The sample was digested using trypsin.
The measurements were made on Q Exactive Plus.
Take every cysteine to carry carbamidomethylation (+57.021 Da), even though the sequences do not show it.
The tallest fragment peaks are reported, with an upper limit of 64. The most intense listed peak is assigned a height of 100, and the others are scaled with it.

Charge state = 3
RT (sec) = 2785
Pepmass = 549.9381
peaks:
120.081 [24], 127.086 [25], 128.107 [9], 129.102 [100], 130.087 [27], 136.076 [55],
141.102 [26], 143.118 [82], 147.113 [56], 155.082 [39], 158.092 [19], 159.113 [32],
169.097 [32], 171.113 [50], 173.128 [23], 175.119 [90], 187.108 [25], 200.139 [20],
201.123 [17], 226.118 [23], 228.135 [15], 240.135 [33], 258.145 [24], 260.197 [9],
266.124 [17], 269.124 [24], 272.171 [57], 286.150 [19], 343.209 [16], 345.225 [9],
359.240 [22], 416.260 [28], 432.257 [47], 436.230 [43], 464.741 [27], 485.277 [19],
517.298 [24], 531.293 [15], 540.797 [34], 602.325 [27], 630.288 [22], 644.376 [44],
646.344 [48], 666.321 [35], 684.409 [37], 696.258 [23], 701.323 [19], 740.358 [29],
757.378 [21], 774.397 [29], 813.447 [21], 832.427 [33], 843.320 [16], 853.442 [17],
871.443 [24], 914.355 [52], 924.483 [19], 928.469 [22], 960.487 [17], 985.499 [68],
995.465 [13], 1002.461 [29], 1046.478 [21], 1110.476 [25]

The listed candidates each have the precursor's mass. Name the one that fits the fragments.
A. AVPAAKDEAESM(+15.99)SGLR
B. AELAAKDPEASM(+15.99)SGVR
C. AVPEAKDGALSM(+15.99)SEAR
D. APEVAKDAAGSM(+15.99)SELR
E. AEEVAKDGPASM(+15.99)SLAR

Answer: A (AVPAAKDEAESM(+15.99)SGLR). For the b and y ions, the match counts are 7 for A, 1 for B, 2 for C, 4 for D and 2 for E.

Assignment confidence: firm, 99%
Marked peaks: 175.119 is y1; 143.118 is a2; 171.113 is b2; 432.257 is y4; 666.321 is y6; 602.325 is y6-CH4SO; 1110.476 is y10; 1046.478 is y10-CH4SO; 158.092 is y1-NH3; 853.442 is b9; 345.225 is y3